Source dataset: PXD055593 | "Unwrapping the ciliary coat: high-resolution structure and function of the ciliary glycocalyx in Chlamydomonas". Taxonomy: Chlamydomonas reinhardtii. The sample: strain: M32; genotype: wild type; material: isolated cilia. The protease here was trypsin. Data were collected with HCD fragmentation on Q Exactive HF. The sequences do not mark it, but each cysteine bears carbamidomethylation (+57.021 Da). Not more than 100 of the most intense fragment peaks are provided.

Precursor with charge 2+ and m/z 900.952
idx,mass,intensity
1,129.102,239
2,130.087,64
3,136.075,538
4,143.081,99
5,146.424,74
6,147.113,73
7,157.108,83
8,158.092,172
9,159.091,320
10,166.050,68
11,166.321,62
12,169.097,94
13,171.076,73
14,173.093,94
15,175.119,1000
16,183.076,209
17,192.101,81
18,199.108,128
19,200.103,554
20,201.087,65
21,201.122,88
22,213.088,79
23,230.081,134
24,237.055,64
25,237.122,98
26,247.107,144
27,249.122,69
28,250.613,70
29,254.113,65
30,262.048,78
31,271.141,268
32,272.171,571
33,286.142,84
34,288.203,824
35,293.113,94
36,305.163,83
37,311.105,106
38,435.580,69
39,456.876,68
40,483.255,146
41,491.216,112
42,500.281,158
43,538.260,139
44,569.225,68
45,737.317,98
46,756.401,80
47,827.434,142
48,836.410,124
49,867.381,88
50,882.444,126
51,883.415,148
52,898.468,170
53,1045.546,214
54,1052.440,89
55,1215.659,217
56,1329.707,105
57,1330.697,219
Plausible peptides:
1) AQAAEDGLFAAQQPDLR (confident)
Matched intensity: 49%
Cleavages seen: 10 of 16
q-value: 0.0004
Measured neutral mass: 1799.889 Da
Annotated peaks:
y1: 175.119
y2: 288.203
y4: 500.281
y6: 756.401
y7: 827.434
y8: 898.468
y9: 1045.546
y11: 1215.659
b2: 200.103
b3: 271.141
y1-H2O: 157.108
y1-NH3: 158.092
y4-NH3: 483.255
b2-NH3: 183.076
b3-NH3: 254.113
b6-NH3: 569.225
int. AA: 143.081
int. AE-CO: 173.093
int. AE: 201.087
int. PD: 213.088